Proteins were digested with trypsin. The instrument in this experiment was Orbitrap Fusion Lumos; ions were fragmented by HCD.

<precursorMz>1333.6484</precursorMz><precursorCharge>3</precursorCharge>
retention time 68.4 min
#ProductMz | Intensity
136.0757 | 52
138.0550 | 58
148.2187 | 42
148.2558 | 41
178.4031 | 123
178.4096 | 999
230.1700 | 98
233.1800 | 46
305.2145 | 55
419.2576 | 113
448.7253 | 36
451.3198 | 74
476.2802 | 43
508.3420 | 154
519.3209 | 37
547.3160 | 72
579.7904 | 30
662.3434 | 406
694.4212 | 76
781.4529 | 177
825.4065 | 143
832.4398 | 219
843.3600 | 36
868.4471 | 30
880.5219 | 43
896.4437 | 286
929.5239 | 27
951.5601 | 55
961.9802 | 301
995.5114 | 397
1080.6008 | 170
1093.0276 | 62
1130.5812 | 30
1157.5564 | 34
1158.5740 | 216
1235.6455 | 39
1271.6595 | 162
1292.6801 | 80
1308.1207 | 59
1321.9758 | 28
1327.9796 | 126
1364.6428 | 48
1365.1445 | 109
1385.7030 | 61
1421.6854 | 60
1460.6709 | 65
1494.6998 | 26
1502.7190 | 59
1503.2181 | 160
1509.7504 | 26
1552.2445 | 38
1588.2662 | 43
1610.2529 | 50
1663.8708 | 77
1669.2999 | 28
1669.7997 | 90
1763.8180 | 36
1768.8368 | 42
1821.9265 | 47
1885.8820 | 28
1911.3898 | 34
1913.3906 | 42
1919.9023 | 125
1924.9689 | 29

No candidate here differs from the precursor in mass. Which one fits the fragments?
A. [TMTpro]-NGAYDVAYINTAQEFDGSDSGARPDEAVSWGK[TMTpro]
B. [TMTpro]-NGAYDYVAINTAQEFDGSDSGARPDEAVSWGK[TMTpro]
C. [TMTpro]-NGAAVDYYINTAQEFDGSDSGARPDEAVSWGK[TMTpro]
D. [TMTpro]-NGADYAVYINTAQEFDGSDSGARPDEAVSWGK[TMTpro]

Answer: D
Match counts for b and y ions: 23 for A, 21 for B, 22 for C and 27 for D.

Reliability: 0.99
Ions assigned: 136.0757 immonium Y; 305.2145 intact tag; 419.2576 b1+; 451.3198 y1+; 476.2802 b2+; 508.3420 y2+; 519.3209 a3+; 547.3160 b3+; 662.3434 b4+; 694.4212 y3+; 781.4529 y4+; 825.4065 b5+; 832.4398 y13++; 868.4471 a6+; 880.5219 y5+; 896.4437 b6+; 951.5601 y6+; 961.9802 y16++; 995.5114 b7+; 1080.6008 y7+; 1093.0276 y18++; 1130.5812 a8+; 1157.5564 y19++; 1158.5740 b8+; 1271.6595 b9+; 1292.6801 y9+; 1327.9796 prec-NH3+++; 1364.6428 y23++; 1365.1445 y23++ M+1; 1385.7030 b10+; 1502.7190 y25++; 1503.2181 y25++ M+1; 1552.2445 y26++; 1663.8708 y13+; 1669.2999 y28++; 1669.7997 y28++ M+1